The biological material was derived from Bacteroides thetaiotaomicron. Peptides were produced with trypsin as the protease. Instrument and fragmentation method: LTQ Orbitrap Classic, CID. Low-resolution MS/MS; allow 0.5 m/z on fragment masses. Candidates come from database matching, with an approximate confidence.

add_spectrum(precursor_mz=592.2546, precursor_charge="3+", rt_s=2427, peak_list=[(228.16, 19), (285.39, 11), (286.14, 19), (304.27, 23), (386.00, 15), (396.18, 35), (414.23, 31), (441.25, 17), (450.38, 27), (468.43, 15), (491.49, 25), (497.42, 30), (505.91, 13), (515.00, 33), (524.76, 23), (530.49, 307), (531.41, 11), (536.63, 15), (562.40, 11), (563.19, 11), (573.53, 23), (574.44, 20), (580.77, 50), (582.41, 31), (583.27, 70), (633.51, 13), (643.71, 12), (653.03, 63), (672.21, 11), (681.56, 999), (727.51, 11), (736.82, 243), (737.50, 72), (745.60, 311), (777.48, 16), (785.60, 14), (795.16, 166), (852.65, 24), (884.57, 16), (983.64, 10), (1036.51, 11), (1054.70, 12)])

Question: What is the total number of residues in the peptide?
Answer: Residue count: 15.

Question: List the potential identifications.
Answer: ADVQGEFEEHAEEER
Probability correct: 99%

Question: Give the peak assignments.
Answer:
m/z 304.27: y2+
m/z 396.18: b4-H2O+
m/z 414.23: b4+
m/z 450.38: y7++
m/z 497.42: y12+++
m/z 515.00: y8++
m/z 530.49: y13+++
m/z 582.41: b6-H2O+
m/z 583.27: b6-NH3+
m/z 653.03: y10++
m/z 681.56: y11++
m/z 745.60: y12++
m/z 795.16: y13++
m/z 852.65: y14++

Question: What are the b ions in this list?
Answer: b4.

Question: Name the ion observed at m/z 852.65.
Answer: The annotation at m/z 852.65 is y14++, which stands for the last 14 residues (DVQGEFEEHAEEER), charge 2+.

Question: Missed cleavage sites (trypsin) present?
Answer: The peptide contains none.

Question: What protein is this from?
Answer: Ferritin (BatF92_03190, A0A0P0EWR5), residues 49 to 63.